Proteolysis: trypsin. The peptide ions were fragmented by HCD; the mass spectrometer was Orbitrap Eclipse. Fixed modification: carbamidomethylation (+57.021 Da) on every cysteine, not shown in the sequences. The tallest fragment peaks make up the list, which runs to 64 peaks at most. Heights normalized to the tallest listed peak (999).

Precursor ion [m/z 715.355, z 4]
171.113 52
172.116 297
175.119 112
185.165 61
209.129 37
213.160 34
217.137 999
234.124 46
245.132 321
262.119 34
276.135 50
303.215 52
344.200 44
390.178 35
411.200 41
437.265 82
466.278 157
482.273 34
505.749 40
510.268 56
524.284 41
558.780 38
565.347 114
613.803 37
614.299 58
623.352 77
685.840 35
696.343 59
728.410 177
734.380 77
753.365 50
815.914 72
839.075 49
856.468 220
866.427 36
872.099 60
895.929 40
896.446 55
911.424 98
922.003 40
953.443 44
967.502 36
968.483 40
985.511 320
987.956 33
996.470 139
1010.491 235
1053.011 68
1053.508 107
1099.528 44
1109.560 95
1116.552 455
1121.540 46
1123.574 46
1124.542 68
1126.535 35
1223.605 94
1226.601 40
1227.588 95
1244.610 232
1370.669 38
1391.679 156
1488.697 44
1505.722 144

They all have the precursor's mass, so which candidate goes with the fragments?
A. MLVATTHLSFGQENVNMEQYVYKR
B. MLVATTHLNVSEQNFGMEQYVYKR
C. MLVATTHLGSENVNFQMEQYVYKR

MLVATTHLGSENVNFQMEQYVYKR, option C. Matched b and y ions per candidate: 16 for A, 16 for B and 21 for C.

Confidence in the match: 99%
Fragment assignments:
  175.119 y1
  303.215 y2
  466.278 y3
  565.347 y4
  728.410 y5
  856.468 y6
  985.511 y7
  1116.552 y8
  558.780 y8++
  1244.610 y9
  1391.679 y10
  696.343 y10++
  1505.722 y11
  753.365 y11++
  996.470 y16++
  1053.011 y17++
  1121.540 y18++
  839.075 y21+++
  872.099 y22+++
  245.132 b2
  344.200 b3
  967.502 y7-H2O
  968.483 y7-NH3
  1099.528 y8-NH3
  1226.601 y9-H2O
  1227.588 y9-NH3
  613.803 y9-H2O++
  614.299 y9-NH3++
  1488.697 y11-NH3
  987.956 y16-NH3++
  217.137 a2
  171.113 int(VA)
  185.165 int(LV-CO)
  213.160 int(LV)
  234.124 int(NF-CO)
  262.119 int(NF)
  276.135 int(FQ)
  390.178 int(NFQ)
  411.200 int(ATTH)
  1053.508 y17++ M+1